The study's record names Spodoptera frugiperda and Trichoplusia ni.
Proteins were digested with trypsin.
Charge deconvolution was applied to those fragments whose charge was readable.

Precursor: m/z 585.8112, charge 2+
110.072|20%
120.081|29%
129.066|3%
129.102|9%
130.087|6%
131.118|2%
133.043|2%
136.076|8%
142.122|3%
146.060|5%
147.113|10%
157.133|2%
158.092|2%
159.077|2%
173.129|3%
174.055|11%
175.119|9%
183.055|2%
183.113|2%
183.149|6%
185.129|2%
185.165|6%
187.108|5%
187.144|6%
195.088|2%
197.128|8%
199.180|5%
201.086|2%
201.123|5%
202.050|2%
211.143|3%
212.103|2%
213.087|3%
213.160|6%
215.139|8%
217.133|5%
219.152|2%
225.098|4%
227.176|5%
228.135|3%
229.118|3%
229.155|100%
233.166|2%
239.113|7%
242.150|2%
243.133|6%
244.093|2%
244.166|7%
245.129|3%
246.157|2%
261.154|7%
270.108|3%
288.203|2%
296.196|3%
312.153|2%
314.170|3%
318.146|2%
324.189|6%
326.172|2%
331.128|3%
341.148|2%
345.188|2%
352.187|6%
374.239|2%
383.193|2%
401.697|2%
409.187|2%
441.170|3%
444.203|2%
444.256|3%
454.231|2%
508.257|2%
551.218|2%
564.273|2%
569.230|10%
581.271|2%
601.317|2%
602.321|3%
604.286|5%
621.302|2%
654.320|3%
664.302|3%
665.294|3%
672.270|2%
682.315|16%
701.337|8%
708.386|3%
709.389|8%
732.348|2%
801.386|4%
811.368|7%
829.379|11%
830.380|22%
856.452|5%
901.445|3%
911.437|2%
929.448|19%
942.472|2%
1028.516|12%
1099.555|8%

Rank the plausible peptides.
THSDQLFIPL
Conf.: high

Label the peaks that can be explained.
229.155 (y2), 239.113 (b2), 441.170 (b4), 569.230 (b5), 682.315 (b6), 829.379 (b7), 942.472 (b8), 211.143 (y2-H2O), 551.218 (b5-H2O), 664.302 (b6-H2O), 665.294 (b6-NH3), 811.368 (b7-H2O), 654.320 (a6), 801.386 (a7), 110.072 (immonium H), 120.081 (immonium F)

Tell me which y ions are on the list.
y2.

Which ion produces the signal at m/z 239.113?
m/z 239.113 is labelled b2, which refers to the first 2 residues (TH), charge 1+.

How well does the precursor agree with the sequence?
Error in ppm: -0.2 (calculated m/z 585.8113).